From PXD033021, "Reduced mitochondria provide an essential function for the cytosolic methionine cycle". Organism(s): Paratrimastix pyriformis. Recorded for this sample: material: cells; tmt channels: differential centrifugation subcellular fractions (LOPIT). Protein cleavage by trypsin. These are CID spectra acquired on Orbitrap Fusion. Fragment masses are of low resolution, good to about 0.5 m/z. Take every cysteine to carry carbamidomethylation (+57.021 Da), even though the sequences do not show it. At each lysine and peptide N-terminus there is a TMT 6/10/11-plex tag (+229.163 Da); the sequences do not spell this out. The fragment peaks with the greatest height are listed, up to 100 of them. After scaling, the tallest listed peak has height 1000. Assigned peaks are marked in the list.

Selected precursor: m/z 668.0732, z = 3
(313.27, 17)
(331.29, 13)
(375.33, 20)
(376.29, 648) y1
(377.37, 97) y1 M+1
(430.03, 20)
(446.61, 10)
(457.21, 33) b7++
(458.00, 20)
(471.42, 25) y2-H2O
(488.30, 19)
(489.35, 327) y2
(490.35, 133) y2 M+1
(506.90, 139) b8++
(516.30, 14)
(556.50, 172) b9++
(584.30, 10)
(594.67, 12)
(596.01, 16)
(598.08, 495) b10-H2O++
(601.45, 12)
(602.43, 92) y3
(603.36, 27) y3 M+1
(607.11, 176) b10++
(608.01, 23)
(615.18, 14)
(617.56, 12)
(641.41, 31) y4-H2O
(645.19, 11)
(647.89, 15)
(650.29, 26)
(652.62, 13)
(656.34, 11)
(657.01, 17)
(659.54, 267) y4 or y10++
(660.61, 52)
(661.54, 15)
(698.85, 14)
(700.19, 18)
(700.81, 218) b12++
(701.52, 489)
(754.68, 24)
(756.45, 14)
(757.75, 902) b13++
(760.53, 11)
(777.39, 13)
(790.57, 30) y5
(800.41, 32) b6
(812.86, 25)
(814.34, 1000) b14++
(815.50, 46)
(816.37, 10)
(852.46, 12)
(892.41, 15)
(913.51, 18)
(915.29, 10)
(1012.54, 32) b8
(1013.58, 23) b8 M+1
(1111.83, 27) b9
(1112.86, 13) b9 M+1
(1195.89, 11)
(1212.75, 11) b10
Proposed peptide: ALEAADLVVTMGLLK (high)
Theoretical neutral mass: 2001.1950 Da
Precursor error: +1.4 ppm
Bond coverage: 8 of 14
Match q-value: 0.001
Species: Paratrimastix pyriformis
Order taken from the database: A1-D6, M11-G12